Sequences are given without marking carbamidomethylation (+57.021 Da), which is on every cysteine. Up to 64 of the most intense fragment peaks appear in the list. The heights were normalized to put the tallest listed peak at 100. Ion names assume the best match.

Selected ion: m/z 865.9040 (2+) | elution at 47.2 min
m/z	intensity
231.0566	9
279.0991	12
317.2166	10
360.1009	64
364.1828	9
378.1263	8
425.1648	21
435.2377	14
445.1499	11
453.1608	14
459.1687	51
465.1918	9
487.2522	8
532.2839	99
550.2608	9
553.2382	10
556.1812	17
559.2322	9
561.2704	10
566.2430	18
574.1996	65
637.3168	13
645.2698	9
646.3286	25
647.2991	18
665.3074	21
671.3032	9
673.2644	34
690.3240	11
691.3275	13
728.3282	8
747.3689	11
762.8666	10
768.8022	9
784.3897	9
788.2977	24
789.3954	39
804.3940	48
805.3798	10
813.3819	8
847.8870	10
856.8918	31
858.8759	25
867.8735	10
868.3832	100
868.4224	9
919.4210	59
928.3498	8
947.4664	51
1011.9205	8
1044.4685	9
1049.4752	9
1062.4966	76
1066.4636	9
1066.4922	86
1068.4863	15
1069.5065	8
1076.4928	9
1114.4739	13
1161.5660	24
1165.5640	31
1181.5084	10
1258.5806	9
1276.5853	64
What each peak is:
| m/z | ion |
|---|---|
| 532.28 | y4+ |
| 1066.49 | y9+ |
| 919.42 | y8+ |
| 804.39 | y7+ |
| 856.89 | prec-H2O++ |
| 1165.56 | y10+ |
| 646.33 | y5+ |
| 665.31 | b6+ |
| 566.24 | b5+ |
| 647.30 | b6-H2O+ |
| 435.24 | y3+ |
| 453.16 | internal SSDY |
| 637.32 | a6+ |
| 747.37 | y6+ |
| 1181.51 | b11-H2O+ |
| 465.19 | internal SDYV |
| 1049.48 | y9-NH3+ |
Sequences that fit:
1. ISSDYVFDGTNPPYR - very strong
PTMs: none; Chemical formula: C78H111N19O26; Monoisotopic mass: 1729.7948 Da; Matched intensity: 35%; Backbone bonds with an ion: 8 of 14; Source protein: Methionine adenosyltransferase 2 subunit beta (MAT2B, Q9NZL9); Protein's organism: Homo sapiens; Measured neutral mass: 1729.793 Da; Stretches of unproven order: I1-Y5, P13-R15

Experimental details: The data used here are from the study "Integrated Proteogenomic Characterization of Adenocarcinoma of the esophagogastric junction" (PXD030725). Source species: Homo sapiens. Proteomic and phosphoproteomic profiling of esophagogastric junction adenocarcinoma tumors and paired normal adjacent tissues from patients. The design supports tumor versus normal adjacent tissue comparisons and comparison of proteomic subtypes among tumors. The sample: material: esophagogastric junction tissue. The protease used was trypsin. Data acquired on autoflex.